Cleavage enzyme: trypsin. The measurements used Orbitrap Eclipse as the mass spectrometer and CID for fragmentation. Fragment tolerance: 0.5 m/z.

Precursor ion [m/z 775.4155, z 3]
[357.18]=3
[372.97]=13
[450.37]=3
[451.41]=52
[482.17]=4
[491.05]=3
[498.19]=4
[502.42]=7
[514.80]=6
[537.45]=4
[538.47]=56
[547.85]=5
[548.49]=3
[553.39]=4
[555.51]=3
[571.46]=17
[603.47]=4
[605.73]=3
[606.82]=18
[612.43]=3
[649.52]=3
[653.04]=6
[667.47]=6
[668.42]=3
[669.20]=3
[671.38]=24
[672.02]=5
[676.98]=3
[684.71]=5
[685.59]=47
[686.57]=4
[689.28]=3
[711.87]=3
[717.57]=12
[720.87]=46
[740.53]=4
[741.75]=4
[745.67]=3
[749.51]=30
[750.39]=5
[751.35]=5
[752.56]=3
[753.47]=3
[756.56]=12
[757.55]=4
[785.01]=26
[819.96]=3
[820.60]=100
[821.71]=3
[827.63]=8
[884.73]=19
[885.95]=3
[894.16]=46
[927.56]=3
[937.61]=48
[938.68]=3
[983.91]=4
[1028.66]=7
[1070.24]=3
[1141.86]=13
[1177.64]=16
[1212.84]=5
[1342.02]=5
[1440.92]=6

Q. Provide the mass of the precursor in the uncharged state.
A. 2323.225 Da, obtained as 3 × (m/z − 1.00728).

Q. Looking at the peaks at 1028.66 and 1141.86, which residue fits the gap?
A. Taking the difference yields 113.20, in agreement with leucine or isoleucine (L/I), residue mass 113.08.

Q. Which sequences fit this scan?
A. [TMTpro]-STTTSDMIAEVGAAFSK[TMTpro]
Chance of being right: 99%

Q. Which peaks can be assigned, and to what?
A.
y1 451.41
y2 538.47
b8++ 571.46
b9++ 606.82
b10++ 671.38
y3 685.59
y3 13C 686.57
b11++ 720.87
b12-H2O++ 740.53
b12++ 749.51
y4 756.56
y4 13C 757.55
b13++ 785.01
b14++ 820.60
y5 827.63
y6 884.73
b15++ 894.16
b16++ 937.61
b7 1028.66
b8 1141.86
b9 1212.84
b11 1440.92

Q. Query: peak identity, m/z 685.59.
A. The signal at m/z 685.59 corresponds to y3, namely the last 3 residues (FSK), charge 1+.

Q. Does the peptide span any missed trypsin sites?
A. The peptide contains none.

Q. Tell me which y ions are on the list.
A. y1, y2, y3, y4, y5 and y6.